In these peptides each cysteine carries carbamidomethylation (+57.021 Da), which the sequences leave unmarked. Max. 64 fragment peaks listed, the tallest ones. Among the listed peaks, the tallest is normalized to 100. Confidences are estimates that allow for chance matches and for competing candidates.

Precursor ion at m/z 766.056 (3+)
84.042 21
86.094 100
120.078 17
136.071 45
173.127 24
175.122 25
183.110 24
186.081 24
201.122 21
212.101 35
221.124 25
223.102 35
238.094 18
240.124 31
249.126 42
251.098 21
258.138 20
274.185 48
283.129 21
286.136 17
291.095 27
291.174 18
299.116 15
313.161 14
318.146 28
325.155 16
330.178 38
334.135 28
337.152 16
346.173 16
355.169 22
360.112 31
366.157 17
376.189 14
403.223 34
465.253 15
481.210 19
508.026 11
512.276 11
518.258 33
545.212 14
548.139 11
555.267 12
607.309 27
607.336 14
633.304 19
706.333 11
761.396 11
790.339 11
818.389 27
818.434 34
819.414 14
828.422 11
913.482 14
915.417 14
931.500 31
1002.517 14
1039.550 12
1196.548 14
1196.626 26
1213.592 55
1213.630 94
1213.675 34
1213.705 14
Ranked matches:
1. DGISYTFSIVPNALGKDDEVR, 0.90
Elemental formula: C101H158N26O35
Monoisotopic mass: 2295.1383 Da
Share of listed intensity explained: 32%
Bond coverage: 9 of 20
From protein: Formate acetyltransferase 1 (pflB, P09373)
Species: Escherichia coli
Measured neutral mass: 2295.146 Da
Residues whose order the peaks leave open: D1-I3, S4-V10, P11-N12, G15-D17
Ions assigned: 175.122 y_1, 274.185 y_2, 403.223 y_3, 518.258 y_4, 818.389 y_7, 931.500 y_8, 1002.517 y_9, 1213.630 y_11, 607.309 y_11^2, 286.136 b_3, 913.482 y_8-H2O, 258.138 a_3, 86.094 imm(L/I), 120.078 imm(F)

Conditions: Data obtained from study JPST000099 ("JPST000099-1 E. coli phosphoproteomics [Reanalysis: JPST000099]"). Sample from Escherichia coli. Experimental condition: extract: phosphopeptide enrichment. Digestion was done with trypsin. Spectra were acquired on TripleTOF 5600.